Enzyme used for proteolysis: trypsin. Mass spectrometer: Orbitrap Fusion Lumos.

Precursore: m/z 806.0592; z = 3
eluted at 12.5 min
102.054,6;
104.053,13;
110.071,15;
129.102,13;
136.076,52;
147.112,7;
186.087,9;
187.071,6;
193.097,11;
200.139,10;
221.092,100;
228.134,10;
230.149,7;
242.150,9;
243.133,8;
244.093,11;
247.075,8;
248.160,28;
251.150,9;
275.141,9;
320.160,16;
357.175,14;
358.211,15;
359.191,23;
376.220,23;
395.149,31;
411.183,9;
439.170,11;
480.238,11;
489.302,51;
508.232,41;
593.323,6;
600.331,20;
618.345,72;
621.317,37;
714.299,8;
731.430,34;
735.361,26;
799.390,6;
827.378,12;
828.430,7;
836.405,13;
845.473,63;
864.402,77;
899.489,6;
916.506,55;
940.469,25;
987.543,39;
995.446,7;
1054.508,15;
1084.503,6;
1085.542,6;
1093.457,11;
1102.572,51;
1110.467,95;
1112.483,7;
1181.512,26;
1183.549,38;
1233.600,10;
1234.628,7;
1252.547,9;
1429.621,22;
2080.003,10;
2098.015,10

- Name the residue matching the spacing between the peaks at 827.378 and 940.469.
  The distance between the peaks is 113.091, which fits the residue mass of leucine or isoleucine (L/I), 113.084.

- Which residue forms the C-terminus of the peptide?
  Lysine, written K.

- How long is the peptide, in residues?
  It has 21 residues.

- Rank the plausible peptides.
  YGVPC(+57.02)HLLNEMDAANIELQTK
Chance of being right: 99%

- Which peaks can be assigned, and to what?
  - immonium E, 102.05
- immonium M, 104.05
- immonium H, 110.07
- y1-H2O+, 129.10
- immonium Y, 136.08
- y1+, 147.11
- AN internal, 186.09
- DA internal, 187.07
- a2+, 193.10
- LN-CO internal, 200.14
- b2+, 221.09
- LN internal, 228.13
- y2-H2O+, 230.15
- LQ internal, 242.15
- IE internal, 243.13
- NE internal, 244.09
- MD internal, 247.08
- y2+, 248.16
- HL internal, 251.15
- b3+, 320.16
- LNE internal, 357.18
- y3-H2O+, 358.21
- y3-NH3+, 359.19
- y3+, 376.22
- PC(+57.02)H internal, 395.15
- C(+57.02)HL internal, 411.18
- y4+, 489.30
- PC(+57.02)HL internal, 508.23
- y5-H2O+, 600.33
- y5+, 618.35
- PC(+57.02)HLL internal, 621.32
- b6+, 714.30
- y6+, 731.43
- PC(+57.02)HLLN internal, 735.36
- a7+, 799.39
- b7+, 827.38
- y7+, 845.47
- y8-NH3+, 899.49
- y8+, 916.51
- b8+, 940.47
- y9+, 987.54
- b9+, 1054.51
- y10-NH3+, 1085.54
- y10+, 1102.57
- b10+, 1183.55
- y11+, 1233.60
- b12+, 1429.62

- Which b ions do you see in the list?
  b2, b3, b6, b7, b8, b9, b10 and b12.